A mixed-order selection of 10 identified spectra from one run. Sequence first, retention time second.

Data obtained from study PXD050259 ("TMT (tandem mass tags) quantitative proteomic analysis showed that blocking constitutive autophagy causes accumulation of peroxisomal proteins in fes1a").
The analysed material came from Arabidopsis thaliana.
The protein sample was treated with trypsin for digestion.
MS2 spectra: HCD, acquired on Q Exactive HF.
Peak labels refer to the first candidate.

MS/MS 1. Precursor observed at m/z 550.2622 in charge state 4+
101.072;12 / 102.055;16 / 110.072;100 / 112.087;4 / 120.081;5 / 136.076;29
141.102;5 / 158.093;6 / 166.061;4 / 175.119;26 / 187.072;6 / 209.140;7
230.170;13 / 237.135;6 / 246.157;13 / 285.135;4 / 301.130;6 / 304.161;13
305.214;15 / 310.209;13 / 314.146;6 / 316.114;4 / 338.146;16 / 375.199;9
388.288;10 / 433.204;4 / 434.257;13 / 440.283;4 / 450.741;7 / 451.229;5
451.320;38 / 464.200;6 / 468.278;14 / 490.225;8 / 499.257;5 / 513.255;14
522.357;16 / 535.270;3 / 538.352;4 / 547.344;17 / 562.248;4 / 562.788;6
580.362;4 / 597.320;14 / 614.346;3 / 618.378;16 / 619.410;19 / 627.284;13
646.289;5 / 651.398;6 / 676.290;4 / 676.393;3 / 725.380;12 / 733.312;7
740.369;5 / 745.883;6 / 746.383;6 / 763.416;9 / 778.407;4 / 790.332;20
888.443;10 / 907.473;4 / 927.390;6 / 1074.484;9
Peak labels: 175.119 (y1) | 304.161 (y2) | 433.204 (y3) | 562.248 (y4) | 676.290 (y5) | 733.312 (y6) | 790.332 (y7) | 927.390 (y8) | 464.200 (y8++) | 468.278 (b1) | 597.320 (b2) | 725.380 (b3) | 888.443 (b4) | 513.255 (b5++) | 562.788 (b6++) | 158.093 (y1-NH3) | 440.283 (a1) | 209.140 (int HV-CO) | 237.135 (int HV) | 285.135 (int FH) | 301.130 (int YH) | 101.072 (Q immonium) | 102.055 (E immonium) | 110.072 (H immonium) | 112.087 (R-NH3 immonium) | 120.081 (F immonium) | 136.076 (Y immonium) | 305.214 (tag ion)
Leading candidate: (+304.21)-YEQYHVFHGGNEEER (high)
Likely interfering peptide: (+304.21)-ELAC(+57.02)QIHDEAR [z=3] - 246.157 (y2) | 375.199 (y3) | 490.225 (y4) | 547.344 (b2) | 618.378 (b3) | 627.284 (y5) | 740.369 (y6) | 778.407 (b4)
tR = 37.3 min

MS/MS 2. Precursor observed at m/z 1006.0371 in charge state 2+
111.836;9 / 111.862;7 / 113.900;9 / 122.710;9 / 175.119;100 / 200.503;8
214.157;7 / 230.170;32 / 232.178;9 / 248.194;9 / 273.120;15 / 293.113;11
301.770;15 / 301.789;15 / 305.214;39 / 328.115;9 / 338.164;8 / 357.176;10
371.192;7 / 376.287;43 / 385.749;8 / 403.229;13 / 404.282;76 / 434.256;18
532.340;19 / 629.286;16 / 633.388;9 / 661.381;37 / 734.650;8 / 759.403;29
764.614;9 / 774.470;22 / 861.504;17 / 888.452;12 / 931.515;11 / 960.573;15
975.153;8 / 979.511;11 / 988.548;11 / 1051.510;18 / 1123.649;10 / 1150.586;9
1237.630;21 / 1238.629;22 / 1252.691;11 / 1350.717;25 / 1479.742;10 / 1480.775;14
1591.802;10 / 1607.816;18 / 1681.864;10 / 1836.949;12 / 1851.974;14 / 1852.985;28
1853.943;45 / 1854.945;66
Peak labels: 175.119 (y1) | 403.229 (y3) | 759.403 (y6) | 888.452 (y7) | 1051.510 (y8) | 1150.586 (y9) | 1237.630 (y10) | 1479.742 (y12) | 1607.816 (y13) | 404.282 (b1) | 532.340 (b2) | 661.381 (b3) | 774.470 (b4) | 861.504 (b5) | 960.573 (b6) | 1123.649 (b7) | 1252.691 (b8) | 1836.949 (b13) | 273.120 (y2-NH3) | 629.286 (y5-NH3) | 1591.802 (b11-NH3) | 376.287 (a1) | 633.388 (a3) | 293.113 (int YE) | 357.176 (int EIN) | 371.192 (int QEL) | 305.214 (tag ion) | 1238.629 (y10 M+1)
Leading candidate: (+304.21)-VQELSVYEINELDR (high)
tR = 75.7 min

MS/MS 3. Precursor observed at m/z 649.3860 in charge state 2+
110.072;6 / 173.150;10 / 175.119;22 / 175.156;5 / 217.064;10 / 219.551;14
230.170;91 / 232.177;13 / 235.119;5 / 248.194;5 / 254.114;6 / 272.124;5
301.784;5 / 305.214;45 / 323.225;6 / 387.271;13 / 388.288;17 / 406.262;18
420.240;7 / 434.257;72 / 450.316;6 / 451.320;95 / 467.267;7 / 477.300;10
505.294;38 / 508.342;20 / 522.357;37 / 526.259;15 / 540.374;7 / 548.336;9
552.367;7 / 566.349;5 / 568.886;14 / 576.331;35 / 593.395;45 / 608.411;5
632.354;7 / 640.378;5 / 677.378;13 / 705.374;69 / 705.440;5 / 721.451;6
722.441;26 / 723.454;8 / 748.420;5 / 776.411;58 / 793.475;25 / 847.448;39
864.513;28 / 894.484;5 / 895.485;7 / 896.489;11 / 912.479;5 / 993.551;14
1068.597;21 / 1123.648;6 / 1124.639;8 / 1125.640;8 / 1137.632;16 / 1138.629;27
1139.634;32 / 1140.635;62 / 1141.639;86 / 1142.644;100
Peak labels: 451.320 (y1) | 522.357 (y2) | 593.395 (y3) | 722.441 (y4) | 793.475 (y5) | 864.513 (y6) | 434.257 (b1) | 505.294 (b2) | 576.331 (b3) | 705.374 (b4) | 776.411 (b5) | 847.448 (b6) | 406.262 (a1) | 477.300 (a2) | 548.336 (a3) | 677.378 (a4) | 748.420 (a5) | 640.378 (prec-H2O++) | 254.114 (int AAE-H2O) | 272.124 (int AAE) | 305.214 (tag ion)
Leading candidate: (+304.21)-EAAEAAK(+304.21) (high)
tR = 26.2 min

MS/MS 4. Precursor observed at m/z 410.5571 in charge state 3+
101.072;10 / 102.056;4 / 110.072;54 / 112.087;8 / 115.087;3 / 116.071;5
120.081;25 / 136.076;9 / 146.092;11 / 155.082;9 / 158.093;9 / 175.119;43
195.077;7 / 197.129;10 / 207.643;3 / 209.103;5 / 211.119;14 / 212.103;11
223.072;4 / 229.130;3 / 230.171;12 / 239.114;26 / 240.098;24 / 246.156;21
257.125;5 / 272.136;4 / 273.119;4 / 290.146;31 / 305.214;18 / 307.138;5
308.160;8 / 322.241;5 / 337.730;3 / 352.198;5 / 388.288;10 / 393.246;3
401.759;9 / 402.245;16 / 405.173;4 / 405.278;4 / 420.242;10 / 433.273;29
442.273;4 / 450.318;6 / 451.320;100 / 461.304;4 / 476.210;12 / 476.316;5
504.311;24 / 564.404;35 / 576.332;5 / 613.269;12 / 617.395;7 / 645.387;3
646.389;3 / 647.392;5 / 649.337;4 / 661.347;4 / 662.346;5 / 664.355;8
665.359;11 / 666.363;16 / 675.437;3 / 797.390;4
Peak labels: 175.119 (y1) | 290.146 (y2) | 405.173 (y3) | 476.210 (y4) | 613.269 (y5) | 307.138 (y5++) | 797.390 (y7) | 433.273 (b1) | 504.311 (b2) | 617.395 (b3) | 158.093 (y1-NH3) | 272.136 (y2-H2O) | 273.119 (y2-NH3) | 405.278 (a1) | 476.316 (a2) | 101.072 (Q immonium) | 110.072 (H immonium) | 112.087 (R-NH3 immonium) | 305.214 (tag ion)
Leading candidate: (+304.21)-QALHADDR (high)
tR = 16.2 min

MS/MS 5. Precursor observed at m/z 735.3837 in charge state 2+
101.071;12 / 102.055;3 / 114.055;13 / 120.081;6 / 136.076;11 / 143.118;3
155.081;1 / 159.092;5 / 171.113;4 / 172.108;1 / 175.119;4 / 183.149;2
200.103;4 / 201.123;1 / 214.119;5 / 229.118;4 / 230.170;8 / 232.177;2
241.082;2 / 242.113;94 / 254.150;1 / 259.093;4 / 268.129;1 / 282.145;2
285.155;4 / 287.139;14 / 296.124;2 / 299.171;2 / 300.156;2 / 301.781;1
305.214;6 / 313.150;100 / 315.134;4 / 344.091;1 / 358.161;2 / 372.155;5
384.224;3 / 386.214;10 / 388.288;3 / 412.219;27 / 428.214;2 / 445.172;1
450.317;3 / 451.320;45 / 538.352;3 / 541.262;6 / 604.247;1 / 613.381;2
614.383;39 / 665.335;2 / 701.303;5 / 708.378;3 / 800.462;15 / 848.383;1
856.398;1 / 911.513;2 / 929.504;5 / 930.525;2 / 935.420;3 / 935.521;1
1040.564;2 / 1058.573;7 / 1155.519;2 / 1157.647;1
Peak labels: 451.320 (y1) | 614.383 (y2) | 800.462 (y3) | 929.504 (y4) | 114.055 (b1) | 242.113 (b2) | 313.150 (b3) | 412.219 (b4) | 541.262 (b5) | 296.124 (b3-NH3) | 214.119 (a2) | 285.155 (a3) | 384.224 (a4) | 143.118 (int AV-CO) | 171.113 (int AV) | 172.108 (int QA-CO) | 200.103 (int QA) | 201.123 (int VE-CO) | 229.118 (int VE) | 241.082 (int EE-H2O) | 259.093 (int EE) | 282.145 (int AVE-H2O) | 299.171 (int QAV) | 300.156 (int AVE) | 358.161 (int VEE) | 428.214 (int QAVE) | 445.172 (int EEW) | 101.071 (Q immonium) | 102.055 (E immonium) | 136.076 (Y immonium) | 159.092 (W immonium) | 305.214 (tag ion)
Leading candidate: (+42.01)-AQAVEEWYK(+304.21) (high)
tR = 75.9 min

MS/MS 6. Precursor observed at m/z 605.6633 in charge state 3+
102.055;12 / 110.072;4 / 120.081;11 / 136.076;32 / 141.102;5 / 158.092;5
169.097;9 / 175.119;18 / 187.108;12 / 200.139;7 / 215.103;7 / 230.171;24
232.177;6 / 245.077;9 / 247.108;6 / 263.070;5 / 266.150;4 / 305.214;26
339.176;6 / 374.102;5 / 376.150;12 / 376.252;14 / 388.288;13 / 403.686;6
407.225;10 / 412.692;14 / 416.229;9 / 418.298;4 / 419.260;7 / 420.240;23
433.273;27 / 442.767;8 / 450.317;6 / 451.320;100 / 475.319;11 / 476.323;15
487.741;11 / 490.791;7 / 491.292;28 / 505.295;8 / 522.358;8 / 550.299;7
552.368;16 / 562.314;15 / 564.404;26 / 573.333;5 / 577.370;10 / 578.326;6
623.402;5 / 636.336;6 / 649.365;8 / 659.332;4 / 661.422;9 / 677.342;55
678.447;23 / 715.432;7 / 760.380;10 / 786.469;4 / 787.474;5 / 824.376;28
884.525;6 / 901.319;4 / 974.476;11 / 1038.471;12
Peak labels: 451.320 (y1) | 564.404 (y2) | 678.447 (y3) | 433.273 (b1) | 562.314 (b2) | 677.342 (b3) | 824.376 (b4) | 1038.471 (b6) | 661.422 (y3-NH3) | 659.332 (b3-H2O) | 760.380 (b4-CH4SO) | 974.476 (b6-CH4SO) | 102.055 (E immonium) | 305.214 (tag ion)
Leading candidate: (+304.21)-QEDM(+15.99)VDVNLK(+304.21) (high)
tR = 52.5 min

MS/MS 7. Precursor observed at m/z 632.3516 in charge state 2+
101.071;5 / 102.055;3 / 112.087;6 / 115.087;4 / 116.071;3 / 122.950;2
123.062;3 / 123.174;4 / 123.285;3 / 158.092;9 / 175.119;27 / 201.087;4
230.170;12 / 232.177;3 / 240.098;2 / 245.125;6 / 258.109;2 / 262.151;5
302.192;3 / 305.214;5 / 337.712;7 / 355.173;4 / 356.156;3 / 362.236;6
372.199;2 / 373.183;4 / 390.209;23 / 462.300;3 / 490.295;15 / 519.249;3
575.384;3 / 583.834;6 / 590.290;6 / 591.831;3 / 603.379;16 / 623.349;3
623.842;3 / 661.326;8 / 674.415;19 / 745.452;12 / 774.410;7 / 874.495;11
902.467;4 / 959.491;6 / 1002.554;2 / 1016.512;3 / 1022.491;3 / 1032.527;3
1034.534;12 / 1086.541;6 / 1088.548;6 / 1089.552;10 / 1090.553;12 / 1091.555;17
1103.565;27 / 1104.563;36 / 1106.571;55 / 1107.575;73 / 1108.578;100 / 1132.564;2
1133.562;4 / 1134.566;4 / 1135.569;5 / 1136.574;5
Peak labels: 175.119 (y1) | 262.151 (y2) | 390.209 (y3) | 519.249 (y4) | 590.290 (y5) | 661.326 (y6) | 774.410 (y7) | 902.467 (y8) | 362.236 (b1) | 490.295 (b2) | 603.379 (b3) | 674.415 (b4) | 745.452 (b5) | 874.495 (b6) | 1002.554 (b7) | 158.092 (y1-NH3) | 245.125 (y2-NH3) | 372.199 (y3-H2O) | 373.183 (y3-NH3) | 462.300 (a2) | 575.384 (a3) | 623.349 (prec-H2O++) | 623.842 (prec-NH3++) | 101.071 (Q immonium) | 102.055 (E immonium) | 112.087 (R-NH3 immonium) | 305.214 (tag ion)
Leading candidate: (+304.21)-GQLAAEQSR (high)
tR = 22.0 min

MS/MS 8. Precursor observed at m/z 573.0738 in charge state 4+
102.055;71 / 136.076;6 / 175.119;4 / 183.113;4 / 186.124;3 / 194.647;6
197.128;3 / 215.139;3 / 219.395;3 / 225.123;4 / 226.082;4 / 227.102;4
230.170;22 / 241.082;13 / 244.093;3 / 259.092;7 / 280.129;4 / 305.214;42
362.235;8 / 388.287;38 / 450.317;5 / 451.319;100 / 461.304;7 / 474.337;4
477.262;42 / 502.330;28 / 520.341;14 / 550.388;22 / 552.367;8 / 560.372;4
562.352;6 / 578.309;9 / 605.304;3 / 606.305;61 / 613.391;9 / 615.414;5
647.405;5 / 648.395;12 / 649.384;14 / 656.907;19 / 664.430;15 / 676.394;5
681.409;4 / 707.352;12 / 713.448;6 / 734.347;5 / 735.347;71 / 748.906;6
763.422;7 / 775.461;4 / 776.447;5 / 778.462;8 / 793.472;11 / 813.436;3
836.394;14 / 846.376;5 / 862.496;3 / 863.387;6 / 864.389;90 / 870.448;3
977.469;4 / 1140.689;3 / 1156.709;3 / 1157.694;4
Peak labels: 451.319 (y1) | 550.388 (y2) | 664.430 (y3) | 793.472 (y4) | 613.391 (y5++) | 656.907 (y6++) | 713.448 (y7++) | 362.235 (b1) | 477.262 (b2) | 606.305 (b3) | 735.347 (b4) | 864.389 (b5) | 977.469 (b6) | 748.906 (b8++) | 870.448 (b10++) | 647.405 (y3-NH3) | 775.461 (y4-H2O) | 776.447 (y4-NH3) | 648.395 (y6-NH3++) | 846.376 (b5-H2O) | 578.309 (a3) | 707.352 (a4) | 836.394 (a5) | 226.082 (int EN-H2O) | 241.082 (int EE-H2O) | 244.093 (int EN) | 259.092 (int EE) | 502.330 (int SK(+304.21)-H2O) | 520.341 (int SK(+304.21)) | 562.352 (int K(+304.21)E) | 649.384 (int SK(+304.21)E) | 676.394 (int K(+304.21)EN) | 763.422 (int SK(+304.21)EN) | 102.055 (E immonium) | 305.214 (tag ion)
Leading candidate: (+304.21)-GDEEELSK(+304.21)ENVK(+304.21) (high)
tR = 44.2 min

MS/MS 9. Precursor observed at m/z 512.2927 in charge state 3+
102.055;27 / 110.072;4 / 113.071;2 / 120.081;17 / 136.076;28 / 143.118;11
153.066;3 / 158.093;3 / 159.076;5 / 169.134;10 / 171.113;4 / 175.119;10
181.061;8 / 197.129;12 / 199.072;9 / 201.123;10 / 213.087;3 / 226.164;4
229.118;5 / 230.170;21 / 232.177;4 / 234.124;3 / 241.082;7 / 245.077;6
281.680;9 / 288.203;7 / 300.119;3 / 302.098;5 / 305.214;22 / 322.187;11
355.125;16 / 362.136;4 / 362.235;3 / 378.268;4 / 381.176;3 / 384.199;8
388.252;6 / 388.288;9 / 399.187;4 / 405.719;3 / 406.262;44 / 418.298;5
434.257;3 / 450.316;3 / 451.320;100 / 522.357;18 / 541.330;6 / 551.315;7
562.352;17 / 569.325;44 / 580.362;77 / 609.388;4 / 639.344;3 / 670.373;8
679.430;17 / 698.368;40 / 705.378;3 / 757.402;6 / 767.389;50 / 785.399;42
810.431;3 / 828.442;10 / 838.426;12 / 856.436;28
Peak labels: 451.320 (y1) | 226.164 (y1++) | 580.362 (y2) | 679.430 (y3) | 406.262 (b1) | 569.325 (b2) | 698.368 (b3) | 785.399 (b4) | 856.436 (b5) | 562.352 (y2-H2O) | 281.680 (y2-H2O++) | 551.315 (b2-H2O) | 767.389 (b4-H2O) | 838.426 (b5-H2O) | 378.268 (a1) | 541.330 (a2) | 670.373 (a3) | 757.402 (a4) | 828.442 (a5) | 143.118 (int AV-CO) | 159.076 (int SA) | 171.113 (int AV) | 201.123 (int VE-CO) | 229.118 (int VE) | 102.055 (E immonium) | 136.076 (Y immonium) | 305.214 (tag ion)
Leading candidate: (+304.21)-TYESAVEK(+304.21) (high)
tR = 42.1 min

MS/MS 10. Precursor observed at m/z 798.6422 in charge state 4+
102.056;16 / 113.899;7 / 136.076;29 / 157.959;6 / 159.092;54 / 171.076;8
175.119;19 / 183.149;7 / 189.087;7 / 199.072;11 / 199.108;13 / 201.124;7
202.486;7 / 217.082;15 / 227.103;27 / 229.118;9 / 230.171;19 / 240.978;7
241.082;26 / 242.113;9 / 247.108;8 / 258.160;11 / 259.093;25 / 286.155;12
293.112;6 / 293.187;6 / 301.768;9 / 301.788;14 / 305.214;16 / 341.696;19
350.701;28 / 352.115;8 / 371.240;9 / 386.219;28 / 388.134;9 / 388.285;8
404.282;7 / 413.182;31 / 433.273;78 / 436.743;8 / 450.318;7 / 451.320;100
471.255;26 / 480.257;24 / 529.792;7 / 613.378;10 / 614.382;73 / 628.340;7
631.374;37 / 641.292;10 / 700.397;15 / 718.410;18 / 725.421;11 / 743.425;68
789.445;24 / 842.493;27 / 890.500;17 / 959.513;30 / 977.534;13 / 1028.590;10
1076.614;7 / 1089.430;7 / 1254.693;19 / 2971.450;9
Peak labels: 451.320 (y1) | 614.382 (y2) | 743.425 (y3) | 842.493 (y4) | 1028.590 (y5) | 1254.693 (y7) | 433.273 (b1) | 631.374 (b3) | 718.410 (b4) | 789.445 (b5) | 890.500 (b6) | 977.534 (b7) | 725.421 (y3-H2O) | 700.397 (b4-H2O) | 959.513 (b7-H2O) | 171.076 (int TS-H2O) | 189.087 (int TS) | 199.072 (int SE-H2O) | 199.108 (int PT) | 201.124 (int VE-CO) | 217.082 (int SE) | 227.103 (int EP) | 229.118 (int VE) | 241.082 (int EE-H2O) | 258.160 (int WV-CO) | 259.093 (int EE) | 286.155 (int WV) | 293.112 (int EY) | 388.134 (int EEE) | 413.182 (int PEW) | 641.292 (int PEWVE) | 102.056 (E immonium) | 136.076 (Y immonium) | 159.092 (W immonium) | 305.214 (tag ion)
Leading candidate: (+304.21)-QPTSATSVSEEEEEEPEWVEYK(+304.21) (high)
tR = 70.4 min